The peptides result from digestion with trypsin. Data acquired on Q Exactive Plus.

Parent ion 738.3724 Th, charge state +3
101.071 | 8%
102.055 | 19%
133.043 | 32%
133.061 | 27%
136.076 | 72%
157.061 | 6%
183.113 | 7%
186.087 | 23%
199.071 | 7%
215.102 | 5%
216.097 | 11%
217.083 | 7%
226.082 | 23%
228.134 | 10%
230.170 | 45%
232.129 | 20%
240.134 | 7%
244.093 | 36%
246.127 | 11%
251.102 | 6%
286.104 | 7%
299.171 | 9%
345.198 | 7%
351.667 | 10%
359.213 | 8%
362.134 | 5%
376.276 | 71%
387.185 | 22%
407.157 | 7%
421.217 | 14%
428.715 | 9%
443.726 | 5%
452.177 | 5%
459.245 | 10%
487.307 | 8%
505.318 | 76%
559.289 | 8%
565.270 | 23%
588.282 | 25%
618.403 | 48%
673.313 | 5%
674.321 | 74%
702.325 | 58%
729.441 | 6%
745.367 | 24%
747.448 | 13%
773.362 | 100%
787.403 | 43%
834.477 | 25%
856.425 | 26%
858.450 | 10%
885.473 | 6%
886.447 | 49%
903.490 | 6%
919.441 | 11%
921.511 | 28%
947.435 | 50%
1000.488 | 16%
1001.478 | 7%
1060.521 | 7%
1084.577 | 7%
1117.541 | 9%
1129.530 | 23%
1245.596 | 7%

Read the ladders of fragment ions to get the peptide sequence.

The 3+ precursor at m/z 738.3724 corresponds to a neutral mass of 2212.095 Da.

y ions, from the C-terminus, starting at water plus a proton (19.018):
y1 376.276: +357.258 = K(+229.16)
y2 505.318: +129.042 = E
y3 618.403: +113.085 = L/I
y4 747.448: +129.045 = E
y5 834.477: +87.029 = S
y6 921.511: +87.034 = S
y7 1084.577: +163.066 = Y
End of the y ladder to MH+: 1128.53 = a gap of unknown composition

b ladder, read from the N-terminal end, beginning with a proton (1.007):
b1 345.198: +344.191 = D with the terminal +229.16
b2 459.245: +114.047 = N
b3 588.282: +129.037 = E
b4 702.325: +114.043 = N
b5 773.362: +71.037 = A
b6 886.447: +113.085 = L/I
b7 1000.488: +114.041 = N
b8 1129.530: +129.042 = E

The sequence assigned to this spectrum is (+229.16)-DNENAINEYSSELEK(+229.16), and its computed mass is 2212.090 Da. Caveat: nothing in these steps tells L from I.

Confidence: secure, 99%
Fragment annotation: [(102.06, "imm E"), (136.08, "imm Y"), (186.09, "int. NA"), (199.07, "int. SE-H2O"), (216.10, "int. NE-CO"), (217.08, "int. SE"), (226.08, "int. NE-H2O"), (228.13, "int. IN"), (230.17, "tag ion"), (244.09, "int. NE"), (251.10, "int. YS"), (299.17, "int. NAI"), (345.20, "b1"), (376.28, "y1"), (407.16, "int. NEY"), (459.25, "b2"), (487.31, "y2-H2O"), (505.32, "y2"), (588.28, "b3"), (618.40, "y3"), (702.33, "b4"), (729.44, "y4-H2O"), (745.37, "a5"), (747.45, "y4"), (773.36, "b5"), (834.48, "y5"), (858.45, "a6"), (886.45, "b6"), (903.49, "y6-H2O"), (921.51, "y6"), (1000.49, "b7"), (1084.58, "y7"), (1129.53, "b8")]